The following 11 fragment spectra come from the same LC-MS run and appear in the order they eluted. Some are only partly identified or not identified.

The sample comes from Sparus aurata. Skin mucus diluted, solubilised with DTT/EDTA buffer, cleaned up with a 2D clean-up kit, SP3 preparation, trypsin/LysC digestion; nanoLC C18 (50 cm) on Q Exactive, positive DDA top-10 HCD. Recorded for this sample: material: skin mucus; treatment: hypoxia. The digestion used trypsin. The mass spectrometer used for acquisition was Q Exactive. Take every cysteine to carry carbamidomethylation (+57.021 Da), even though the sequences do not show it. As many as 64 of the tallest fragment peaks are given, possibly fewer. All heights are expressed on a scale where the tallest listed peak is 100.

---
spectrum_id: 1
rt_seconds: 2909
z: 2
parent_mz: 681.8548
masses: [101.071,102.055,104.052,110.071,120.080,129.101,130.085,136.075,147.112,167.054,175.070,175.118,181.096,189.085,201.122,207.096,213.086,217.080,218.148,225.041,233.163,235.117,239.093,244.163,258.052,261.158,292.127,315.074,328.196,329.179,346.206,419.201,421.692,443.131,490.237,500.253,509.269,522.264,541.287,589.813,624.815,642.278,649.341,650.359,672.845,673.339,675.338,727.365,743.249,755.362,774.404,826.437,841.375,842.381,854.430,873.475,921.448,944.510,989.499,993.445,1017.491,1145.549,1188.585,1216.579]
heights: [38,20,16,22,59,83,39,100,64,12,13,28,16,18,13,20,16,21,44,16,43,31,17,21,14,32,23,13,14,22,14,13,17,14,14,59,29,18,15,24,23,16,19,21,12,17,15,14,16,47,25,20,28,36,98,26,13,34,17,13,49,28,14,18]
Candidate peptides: {"[Acetyl]-AAPHAVVGVEAGSR": 0.70}
Ions assigned: {"imm. E": 102.055, "imm. H": 110.071, "y1": 175.118, "b4": 419.201, "b5": 490.237, "y11++": 541.287, "y12++": 589.813, "precursor-H2O++": 672.845, "precursor-NH3++": 673.339, "y7": 675.338, "y8": 774.404, "y9": 873.475, "y10": 944.510, "b13": 1188.585}

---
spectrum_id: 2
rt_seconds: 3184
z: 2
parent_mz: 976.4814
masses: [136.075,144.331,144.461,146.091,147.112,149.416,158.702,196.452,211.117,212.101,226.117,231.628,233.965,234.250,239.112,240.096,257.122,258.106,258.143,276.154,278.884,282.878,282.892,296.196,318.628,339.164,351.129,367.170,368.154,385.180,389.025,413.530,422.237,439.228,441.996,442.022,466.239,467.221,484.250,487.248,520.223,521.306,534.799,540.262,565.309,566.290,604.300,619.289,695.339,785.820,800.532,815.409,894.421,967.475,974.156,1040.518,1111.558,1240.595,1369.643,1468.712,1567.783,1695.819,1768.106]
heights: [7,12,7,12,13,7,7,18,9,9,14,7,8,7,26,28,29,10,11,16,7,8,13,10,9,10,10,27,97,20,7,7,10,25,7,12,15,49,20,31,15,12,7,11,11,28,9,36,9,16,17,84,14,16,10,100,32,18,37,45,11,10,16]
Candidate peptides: unidentified

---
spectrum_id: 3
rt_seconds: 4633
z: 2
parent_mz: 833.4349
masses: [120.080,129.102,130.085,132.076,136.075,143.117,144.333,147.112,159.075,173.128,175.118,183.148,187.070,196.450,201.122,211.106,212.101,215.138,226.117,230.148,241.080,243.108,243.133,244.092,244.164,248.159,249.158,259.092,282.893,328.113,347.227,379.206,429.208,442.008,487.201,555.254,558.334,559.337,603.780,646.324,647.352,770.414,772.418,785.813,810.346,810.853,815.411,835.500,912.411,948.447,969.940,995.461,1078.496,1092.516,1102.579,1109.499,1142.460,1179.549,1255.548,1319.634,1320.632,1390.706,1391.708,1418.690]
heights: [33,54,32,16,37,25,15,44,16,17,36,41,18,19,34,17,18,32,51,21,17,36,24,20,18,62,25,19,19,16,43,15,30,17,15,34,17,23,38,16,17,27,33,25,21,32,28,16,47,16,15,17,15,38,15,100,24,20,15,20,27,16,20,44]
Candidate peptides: none found

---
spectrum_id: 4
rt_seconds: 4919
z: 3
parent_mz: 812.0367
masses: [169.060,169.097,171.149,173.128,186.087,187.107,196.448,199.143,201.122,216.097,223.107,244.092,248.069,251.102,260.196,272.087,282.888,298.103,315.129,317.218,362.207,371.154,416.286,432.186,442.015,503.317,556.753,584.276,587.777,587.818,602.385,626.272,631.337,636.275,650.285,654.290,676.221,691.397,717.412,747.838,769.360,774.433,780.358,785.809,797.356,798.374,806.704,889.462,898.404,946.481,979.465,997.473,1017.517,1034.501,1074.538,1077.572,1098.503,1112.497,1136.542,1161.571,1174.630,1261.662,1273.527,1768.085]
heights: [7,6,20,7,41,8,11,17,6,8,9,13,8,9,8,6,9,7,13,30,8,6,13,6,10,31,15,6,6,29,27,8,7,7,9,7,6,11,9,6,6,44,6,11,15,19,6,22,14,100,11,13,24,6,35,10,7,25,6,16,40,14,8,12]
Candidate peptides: unidentified

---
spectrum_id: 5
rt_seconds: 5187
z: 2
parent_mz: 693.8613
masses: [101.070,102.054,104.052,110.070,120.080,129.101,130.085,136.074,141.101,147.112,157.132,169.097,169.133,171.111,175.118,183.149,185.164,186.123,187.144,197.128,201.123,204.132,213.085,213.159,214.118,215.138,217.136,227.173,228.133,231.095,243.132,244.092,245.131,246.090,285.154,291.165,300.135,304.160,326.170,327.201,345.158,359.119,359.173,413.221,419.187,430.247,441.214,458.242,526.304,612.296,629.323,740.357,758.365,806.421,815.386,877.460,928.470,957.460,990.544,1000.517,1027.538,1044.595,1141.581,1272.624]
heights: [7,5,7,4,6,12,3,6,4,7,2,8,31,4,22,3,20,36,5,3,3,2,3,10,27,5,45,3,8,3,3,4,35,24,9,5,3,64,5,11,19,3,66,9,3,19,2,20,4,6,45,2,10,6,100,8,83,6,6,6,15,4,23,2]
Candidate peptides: no peptide assigned

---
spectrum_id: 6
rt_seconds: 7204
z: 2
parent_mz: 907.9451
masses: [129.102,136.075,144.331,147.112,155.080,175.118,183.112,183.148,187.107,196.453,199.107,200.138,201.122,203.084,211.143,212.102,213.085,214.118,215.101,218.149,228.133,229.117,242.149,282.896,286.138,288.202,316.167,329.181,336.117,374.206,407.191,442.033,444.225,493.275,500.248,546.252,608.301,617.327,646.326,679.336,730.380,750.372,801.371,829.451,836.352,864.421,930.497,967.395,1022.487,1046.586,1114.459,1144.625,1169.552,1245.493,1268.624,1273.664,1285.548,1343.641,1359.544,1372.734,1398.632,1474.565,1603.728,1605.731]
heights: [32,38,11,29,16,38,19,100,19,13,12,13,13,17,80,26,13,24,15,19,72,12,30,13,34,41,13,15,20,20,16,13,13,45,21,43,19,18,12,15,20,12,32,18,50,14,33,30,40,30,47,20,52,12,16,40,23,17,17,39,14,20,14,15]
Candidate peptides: no reliable match

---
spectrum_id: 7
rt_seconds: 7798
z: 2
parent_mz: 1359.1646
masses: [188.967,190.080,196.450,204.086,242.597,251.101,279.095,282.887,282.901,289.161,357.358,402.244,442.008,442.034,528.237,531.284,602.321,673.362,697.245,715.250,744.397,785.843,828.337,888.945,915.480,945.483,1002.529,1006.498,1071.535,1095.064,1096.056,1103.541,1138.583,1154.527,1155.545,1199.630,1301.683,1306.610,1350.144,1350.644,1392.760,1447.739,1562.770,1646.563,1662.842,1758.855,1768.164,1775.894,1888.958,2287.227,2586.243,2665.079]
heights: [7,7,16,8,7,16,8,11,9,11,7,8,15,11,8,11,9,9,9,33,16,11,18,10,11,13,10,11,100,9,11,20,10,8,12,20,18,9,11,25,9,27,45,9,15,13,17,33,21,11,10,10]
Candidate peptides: no reliable match

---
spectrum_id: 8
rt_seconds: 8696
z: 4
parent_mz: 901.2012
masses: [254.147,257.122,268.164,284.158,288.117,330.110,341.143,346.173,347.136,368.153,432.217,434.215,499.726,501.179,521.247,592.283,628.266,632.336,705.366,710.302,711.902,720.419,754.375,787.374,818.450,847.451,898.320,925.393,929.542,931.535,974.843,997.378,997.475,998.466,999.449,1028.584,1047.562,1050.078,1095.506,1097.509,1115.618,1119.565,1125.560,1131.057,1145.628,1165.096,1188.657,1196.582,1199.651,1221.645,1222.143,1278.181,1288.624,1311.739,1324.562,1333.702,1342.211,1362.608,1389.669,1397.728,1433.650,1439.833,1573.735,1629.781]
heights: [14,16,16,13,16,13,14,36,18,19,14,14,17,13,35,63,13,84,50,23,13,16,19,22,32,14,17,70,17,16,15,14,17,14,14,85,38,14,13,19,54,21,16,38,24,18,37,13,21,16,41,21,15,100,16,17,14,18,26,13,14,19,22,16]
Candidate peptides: unidentified

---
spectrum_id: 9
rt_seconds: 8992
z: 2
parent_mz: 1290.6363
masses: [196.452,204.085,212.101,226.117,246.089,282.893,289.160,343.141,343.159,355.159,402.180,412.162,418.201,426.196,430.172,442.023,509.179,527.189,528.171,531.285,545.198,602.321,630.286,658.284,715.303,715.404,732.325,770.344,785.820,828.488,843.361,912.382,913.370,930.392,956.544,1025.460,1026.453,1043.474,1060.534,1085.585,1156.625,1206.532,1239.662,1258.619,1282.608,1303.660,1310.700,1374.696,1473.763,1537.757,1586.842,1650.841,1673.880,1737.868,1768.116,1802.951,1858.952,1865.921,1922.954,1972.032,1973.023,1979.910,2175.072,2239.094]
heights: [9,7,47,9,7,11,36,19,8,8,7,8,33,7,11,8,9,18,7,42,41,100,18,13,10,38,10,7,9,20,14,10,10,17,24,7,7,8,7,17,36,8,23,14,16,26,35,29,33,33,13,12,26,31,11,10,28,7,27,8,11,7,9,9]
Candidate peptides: {"PNMSDLGQSLYAM[Oxidation]AEQLIALENR": 0.90}
Ions assigned: {"b2": 212.101, "NM internal": 246.089, "y2": 289.160, "b3": 343.141, "a4": 402.180, "b4-H2O": 412.162, "y3": 418.201, "b4": 430.172, "b5-H2O": 527.189, "b5-NH3": 528.171, "y4": 531.285, "b5": 545.198, "y5": 602.321, "a6": 630.286, "b6": 658.284, "b7": 715.303, "y6": 715.404, "y7": 828.488, "b8": 843.361, "b9-H2O": 912.382, "b9-NH3": 913.370, "b9": 930.392, "y8": 956.544, "b10-H2O": 1025.460, "b10-NH3": 1026.453, "b10": 1043.474, "y9": 1085.585, "y10": 1156.625, "b11": 1206.532, "y11-CH4SO": 1239.662, "precursor-CH4SO++": 1258.619, "y11": 1303.660, "y12-CH4SO": 1310.700, "y12": 1374.696, "y13-CH4SO": 1473.763, "y13": 1537.757, "y14-CH4SO": 1586.842, "y14": 1650.841, "y15-CH4SO": 1673.880, "y15": 1737.868, "y17-CH4SO": 1858.952, "y16": 1865.921, "y17": 1922.954, "y18-CH4SO": 1972.032, "y18-CH4SO iso1": 1973.023}

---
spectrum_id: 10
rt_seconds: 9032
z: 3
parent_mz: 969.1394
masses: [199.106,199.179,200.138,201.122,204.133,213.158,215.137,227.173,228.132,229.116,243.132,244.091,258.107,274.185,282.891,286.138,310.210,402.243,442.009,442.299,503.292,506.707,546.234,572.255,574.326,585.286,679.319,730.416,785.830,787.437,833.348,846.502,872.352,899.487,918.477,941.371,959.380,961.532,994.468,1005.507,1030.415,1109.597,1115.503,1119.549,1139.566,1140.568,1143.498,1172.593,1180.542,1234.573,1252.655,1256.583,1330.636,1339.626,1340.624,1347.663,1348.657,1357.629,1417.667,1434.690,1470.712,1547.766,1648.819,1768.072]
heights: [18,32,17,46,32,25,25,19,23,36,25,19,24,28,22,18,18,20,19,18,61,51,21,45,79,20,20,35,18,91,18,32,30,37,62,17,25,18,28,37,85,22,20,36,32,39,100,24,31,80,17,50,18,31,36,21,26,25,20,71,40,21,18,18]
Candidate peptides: {"DLGAVDMTNTPKTEGADIAGPSDLIM[Oxidation]TR": 0.40}
Ions assigned: {"a2": 201.122, "b2": 229.116, "b3": 286.138, "y7-CH4SO": 787.437, "y9": 1005.507, "b11": 1115.503, "y11-NH3": 1172.593, "y26-NH3++": 1330.636, "b27-NH3++": 1357.629}

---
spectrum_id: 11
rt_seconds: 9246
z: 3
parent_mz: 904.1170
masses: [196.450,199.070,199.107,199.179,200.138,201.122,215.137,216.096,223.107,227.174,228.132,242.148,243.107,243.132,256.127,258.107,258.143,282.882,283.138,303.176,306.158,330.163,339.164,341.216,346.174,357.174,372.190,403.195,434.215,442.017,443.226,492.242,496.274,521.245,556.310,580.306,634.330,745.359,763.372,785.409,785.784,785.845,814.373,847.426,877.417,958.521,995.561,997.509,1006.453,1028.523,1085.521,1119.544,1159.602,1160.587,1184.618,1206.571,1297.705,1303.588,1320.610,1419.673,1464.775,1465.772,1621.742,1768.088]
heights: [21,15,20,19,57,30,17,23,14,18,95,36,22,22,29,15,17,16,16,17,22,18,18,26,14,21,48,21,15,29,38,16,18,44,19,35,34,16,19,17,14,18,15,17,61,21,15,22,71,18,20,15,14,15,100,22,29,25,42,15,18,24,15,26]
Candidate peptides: unknown